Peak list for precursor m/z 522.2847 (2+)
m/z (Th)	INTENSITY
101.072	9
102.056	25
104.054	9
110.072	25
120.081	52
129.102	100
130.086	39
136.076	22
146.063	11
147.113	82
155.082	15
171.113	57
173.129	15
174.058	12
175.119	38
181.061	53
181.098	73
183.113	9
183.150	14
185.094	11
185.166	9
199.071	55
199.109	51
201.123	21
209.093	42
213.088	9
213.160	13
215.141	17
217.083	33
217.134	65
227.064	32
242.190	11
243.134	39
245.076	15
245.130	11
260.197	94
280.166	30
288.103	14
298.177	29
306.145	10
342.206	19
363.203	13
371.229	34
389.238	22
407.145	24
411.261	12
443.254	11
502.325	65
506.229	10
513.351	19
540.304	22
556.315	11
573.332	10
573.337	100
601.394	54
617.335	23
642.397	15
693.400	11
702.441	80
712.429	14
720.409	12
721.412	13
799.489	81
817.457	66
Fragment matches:
a1 102.056
y1-H2O 129.102
y1-NH3 130.086
y1 147.113
a2 199.109
b2-H2O 209.093
y2 260.197
y3-H2O 371.229
y3 389.238
y5 601.394
y6-H2O 712.429
y7 817.457
Shortlist:
1. EPSEIVELK - secure, 98%
Chemical formula: C46H78N10O17; Calculated mass: 1042.5546 Da; Precursor error: +0.2 ppm; Share of listed intensity explained: 31%; Protein match: OCA2 melanosomal transmembrane protein (Oca2, A0A8I6B3Q4); Taxon: Rattus norvegicus; Observed mass: 1042.555 Da

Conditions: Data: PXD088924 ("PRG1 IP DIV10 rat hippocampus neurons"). Species: Rattus norvegicus. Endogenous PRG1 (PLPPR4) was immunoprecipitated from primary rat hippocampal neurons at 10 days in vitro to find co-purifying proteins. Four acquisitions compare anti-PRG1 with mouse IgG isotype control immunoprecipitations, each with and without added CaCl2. Sample details: material: primary hippocampal neurons, immunoprecipitate; time: 10 days in vitro. The sample was digested using trypsin. Data were collected on Q Exactive HF-X. These are deconvoluted peaks, so an ion of higher charge, the precursor included, can appear at its 1+ m/z.